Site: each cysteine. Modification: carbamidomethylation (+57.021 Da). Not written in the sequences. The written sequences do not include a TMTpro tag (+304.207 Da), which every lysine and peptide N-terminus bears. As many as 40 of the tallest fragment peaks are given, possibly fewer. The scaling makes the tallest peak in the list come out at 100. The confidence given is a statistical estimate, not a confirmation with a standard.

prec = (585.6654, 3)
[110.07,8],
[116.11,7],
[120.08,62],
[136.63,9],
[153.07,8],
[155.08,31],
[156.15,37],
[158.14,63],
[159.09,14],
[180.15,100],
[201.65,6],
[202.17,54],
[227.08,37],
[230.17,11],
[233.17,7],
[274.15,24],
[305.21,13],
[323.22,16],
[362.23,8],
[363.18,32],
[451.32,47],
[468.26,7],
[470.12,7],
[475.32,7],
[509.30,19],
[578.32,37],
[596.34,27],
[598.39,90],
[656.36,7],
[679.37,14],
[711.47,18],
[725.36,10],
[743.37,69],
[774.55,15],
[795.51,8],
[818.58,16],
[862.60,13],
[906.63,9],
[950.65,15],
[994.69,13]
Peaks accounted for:
y1 451.32
y2 598.39
y3 711.47
b1 362.23
b2 509.30
b3 596.34
b4 743.37
b3-18 578.32
b4-64 679.37
b4-18 725.36
Imm-F 120.08
whole tag 305.21
Best hit: GFSM(ox)PGFLFK
How sure: very strong, 99%
Lower-ranked matches: none
Modifications: oxidation on M4
Chemical formula: C72[13C]14H129N13[15N]4O19S
Theoretical neutral mass: 1753.9722 Da
Matched intensity: 42%
Backbone bonds with an ion: 7 of 9
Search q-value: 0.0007
Source protein: Triple functional domain protein (Trio, F1M0Z1)
Protein positions: 2207-2216
Species: Rattus norvegicus
Order not fixed by the main ion series: P5-F7

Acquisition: Species sampled: Rattus norvegicus. Protease used: trypsin. Measured on Orbitrap Exploris 480. The software merged each recognised isotope cluster into one peak at charge 1.